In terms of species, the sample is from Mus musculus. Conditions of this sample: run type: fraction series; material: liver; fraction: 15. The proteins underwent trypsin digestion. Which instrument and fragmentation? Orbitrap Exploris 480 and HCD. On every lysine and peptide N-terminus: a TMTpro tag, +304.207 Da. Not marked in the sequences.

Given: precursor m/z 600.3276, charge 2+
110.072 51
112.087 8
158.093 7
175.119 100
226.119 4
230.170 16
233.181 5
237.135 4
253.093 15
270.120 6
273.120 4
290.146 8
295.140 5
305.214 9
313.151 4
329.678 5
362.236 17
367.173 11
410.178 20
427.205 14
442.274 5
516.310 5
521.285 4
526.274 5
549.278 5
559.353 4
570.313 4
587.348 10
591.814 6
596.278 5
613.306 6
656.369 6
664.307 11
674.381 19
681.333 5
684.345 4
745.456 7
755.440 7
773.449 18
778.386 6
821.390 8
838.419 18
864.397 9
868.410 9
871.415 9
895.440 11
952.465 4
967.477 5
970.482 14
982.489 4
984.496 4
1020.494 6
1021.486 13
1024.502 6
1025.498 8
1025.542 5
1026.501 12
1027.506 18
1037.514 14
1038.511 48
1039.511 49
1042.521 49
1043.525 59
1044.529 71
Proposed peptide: GPGASVHDR - confident, 99%
PTMs: only the fixed ones | Elemental formula: C44[13C]7H83N15[15N]2O16 | Theoretical neutral mass: 1198.6379 Da | Intensity explained: 42% | Bond coverage: 7 of 8 | Precursor neutral mass: 1198.641 Da | Residues whose order the peaks leave open: P2-G3
Marked peaks: 175.119 = y1, 290.146 = y2, 427.205 = y3, 526.274 = y4, 613.306 = y5, 684.345 = y6, 838.419 = y8, 362.236 = b1, 516.310 = b3, 587.348 = b4, 674.381 = b5, 773.449 = b6, 1025.542 = b8, 158.093 = y1-NH3, 273.120 = y2-NH3, 410.178 = y3-NH3, 596.278 = y5-NH3, 821.390 = y8-NH3, 656.369 = b5-H2O, 755.440 = b6-H2O, 559.353 = a4, 745.456 = a6, 591.814 = parent-NH3^2, 226.119 = PGA internal, 313.151 = PGAS internal, 549.278 = PGASVH internal, 110.072 = imm H, 112.087 = imm R-NH3, 305.214 = tag ion